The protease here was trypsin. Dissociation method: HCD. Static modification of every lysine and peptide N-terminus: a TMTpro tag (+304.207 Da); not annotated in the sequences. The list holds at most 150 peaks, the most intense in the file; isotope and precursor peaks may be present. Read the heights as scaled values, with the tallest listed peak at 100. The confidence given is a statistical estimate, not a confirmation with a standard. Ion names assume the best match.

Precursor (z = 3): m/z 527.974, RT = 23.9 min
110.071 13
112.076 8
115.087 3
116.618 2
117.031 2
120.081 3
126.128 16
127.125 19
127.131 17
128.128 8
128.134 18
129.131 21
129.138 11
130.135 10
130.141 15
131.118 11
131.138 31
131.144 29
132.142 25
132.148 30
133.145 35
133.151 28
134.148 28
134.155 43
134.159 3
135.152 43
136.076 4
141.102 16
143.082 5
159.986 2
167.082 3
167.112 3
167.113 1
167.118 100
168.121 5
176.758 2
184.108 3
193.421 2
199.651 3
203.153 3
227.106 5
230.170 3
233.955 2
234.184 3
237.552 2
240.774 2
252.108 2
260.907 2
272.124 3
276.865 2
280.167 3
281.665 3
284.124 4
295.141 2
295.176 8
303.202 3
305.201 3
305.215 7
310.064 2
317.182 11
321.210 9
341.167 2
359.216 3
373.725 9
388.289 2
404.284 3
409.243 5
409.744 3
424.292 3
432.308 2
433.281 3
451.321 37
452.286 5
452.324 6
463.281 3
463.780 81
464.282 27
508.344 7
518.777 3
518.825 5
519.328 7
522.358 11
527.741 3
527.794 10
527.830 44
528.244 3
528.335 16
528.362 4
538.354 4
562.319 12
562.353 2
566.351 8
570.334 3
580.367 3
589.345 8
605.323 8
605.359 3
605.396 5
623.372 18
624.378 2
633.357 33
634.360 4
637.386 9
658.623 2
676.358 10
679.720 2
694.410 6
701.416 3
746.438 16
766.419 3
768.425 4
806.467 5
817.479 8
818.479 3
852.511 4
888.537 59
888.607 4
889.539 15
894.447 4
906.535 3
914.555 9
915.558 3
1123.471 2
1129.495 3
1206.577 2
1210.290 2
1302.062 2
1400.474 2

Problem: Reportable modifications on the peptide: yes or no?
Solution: None.

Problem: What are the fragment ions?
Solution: reporter at 126.128, reporter at 127.125, reporter at 127.131, reporter at 128.128, reporter at 128.134, reporter at 129.131, reporter at 129.138, reporter at 130.135, reporter at 130.141, reporter at 131.138, reporter at 131.144, reporter at 132.142, reporter at 132.148, reporter at 133.145, reporter at 133.151, reporter at 134.148, reporter at 134.155, reporter at 134.159, reporter at 135.152, tag ion at 305.215, y1 at 451.321, y1 isotope at 452.324, b2 at 562.319, y2 at 566.351, a3 at 605.359, y3 at 623.372, y3 isotope at 624.378, b3 at 633.357, b3 isotope at 634.360, y4 at 694.410, b4 at 746.438, b5 at 817.479, b5 isotope at 818.479

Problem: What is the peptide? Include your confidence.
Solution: QEALAAAGDK - 99%

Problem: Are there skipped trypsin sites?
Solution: Zero missed sites.

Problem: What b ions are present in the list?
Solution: b2, b3, b4 and b5.